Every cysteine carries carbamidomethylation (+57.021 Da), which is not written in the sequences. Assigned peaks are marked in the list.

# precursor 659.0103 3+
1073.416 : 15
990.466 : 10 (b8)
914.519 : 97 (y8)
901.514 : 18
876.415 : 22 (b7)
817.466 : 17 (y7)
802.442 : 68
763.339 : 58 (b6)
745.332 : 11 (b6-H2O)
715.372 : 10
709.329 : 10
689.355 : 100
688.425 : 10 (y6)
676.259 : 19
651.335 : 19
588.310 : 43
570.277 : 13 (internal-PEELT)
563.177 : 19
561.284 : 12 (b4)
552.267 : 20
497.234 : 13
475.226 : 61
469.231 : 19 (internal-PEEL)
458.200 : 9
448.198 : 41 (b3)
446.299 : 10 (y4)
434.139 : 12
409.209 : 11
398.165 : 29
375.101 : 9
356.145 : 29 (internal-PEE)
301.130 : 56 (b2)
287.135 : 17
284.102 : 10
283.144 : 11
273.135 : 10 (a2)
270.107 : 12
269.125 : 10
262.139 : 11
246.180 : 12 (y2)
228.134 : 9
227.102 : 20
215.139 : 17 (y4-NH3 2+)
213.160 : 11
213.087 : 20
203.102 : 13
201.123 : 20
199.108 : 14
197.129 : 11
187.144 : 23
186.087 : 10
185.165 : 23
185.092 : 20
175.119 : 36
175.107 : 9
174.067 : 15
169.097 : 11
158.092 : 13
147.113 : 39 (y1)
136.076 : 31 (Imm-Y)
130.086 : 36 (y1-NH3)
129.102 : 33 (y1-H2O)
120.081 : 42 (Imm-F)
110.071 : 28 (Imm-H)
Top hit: YHFLSDINAPEELTVVK
Reliability: 99%
PTMs: none
Monoisotopic mass: 1974.0098 Da
Residues whose order the peaks leave open: Y1-H2, S5-D6, E12-L13, T14-V15

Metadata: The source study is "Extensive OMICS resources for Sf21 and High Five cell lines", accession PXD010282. The study's record names Spodoptera frugiperda and Trichoplusia ni. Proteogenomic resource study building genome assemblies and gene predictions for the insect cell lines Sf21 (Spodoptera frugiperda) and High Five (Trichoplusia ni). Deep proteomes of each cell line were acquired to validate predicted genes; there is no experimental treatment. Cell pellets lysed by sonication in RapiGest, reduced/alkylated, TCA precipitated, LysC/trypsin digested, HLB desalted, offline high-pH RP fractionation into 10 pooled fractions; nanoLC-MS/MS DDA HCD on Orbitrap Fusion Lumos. The sample: strain: Sf21; material: cells; extract: tryptic peptides, high pH reversed-phase prefractionated; method: MaxQuant Andromeda peak list, HCD FTMS. Proteins were cut into peptides with trypsin. The software merged each recognised isotope cluster into one peak at charge 1.